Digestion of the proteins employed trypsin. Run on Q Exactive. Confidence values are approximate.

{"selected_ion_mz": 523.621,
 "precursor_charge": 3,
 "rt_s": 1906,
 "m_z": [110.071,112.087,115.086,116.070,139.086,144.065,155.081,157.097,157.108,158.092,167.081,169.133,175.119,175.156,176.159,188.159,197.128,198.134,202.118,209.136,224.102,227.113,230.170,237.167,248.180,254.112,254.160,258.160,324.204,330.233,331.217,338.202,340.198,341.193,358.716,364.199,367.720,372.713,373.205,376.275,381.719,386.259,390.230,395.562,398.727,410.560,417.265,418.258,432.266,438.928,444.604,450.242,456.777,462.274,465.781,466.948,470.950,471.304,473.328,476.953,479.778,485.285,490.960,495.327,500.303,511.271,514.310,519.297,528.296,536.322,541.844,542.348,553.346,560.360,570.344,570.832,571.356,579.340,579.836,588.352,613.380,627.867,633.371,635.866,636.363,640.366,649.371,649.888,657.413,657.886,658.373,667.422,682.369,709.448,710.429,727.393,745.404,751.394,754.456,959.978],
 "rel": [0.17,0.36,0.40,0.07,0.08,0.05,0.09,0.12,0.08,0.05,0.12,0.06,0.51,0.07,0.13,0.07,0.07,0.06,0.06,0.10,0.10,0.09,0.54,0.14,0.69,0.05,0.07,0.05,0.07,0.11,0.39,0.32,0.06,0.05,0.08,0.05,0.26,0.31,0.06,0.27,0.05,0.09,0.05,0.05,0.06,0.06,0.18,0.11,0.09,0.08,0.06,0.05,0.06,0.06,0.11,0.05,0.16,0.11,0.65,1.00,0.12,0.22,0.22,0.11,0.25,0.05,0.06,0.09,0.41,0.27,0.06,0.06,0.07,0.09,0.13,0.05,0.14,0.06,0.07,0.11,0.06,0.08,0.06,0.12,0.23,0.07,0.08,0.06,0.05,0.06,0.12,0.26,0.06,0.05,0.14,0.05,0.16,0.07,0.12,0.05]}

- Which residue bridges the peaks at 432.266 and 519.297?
  A residue mass of 87.032, that of serine (S), matches the observed gap of 87.031.

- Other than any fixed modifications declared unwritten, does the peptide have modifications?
  Yes, it is modified: a TMT 6/10/11-plex tag on the N-terminus and phosphorylation on S5.

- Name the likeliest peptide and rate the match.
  {"[TMT6plex]-TTSRS[Phospho]PVLSRR": "highly likely, 95%"}

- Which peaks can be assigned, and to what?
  [(230.170, "tag ion"), (175.119, "y1"), (331.217, "b1"), (112.087, "Imm-R-NH3"), (338.202, "b4++"), (372.713, "b5-H3PO4++"), (490.960, "parent-H3PO4+++"), (710.429, "y6-NH3"), (658.373, "b4-NH3"), (418.258, "y3"), (519.297, "b3"), (432.266, "b2"), (157.108, "y1-H2O"), (514.310, "y4-NH3"), (613.380, "y5-NH3"), (570.832, "b9-H3PO4++"), (709.448, "y6-H2O"), (158.092, "y1-NH3")]

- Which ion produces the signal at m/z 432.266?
  The ion at m/z 432.266 is b2, corresponding to the first 2 residues (TT), charge 1+.

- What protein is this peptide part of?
  Mitogen-activated protein kinase kinase kinase kinase 4 (MAP4K4, O95819), residues 627 to 637.

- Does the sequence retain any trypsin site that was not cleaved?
  2, located after R4 and R10.

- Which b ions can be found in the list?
  b1, b2, b3 and b4.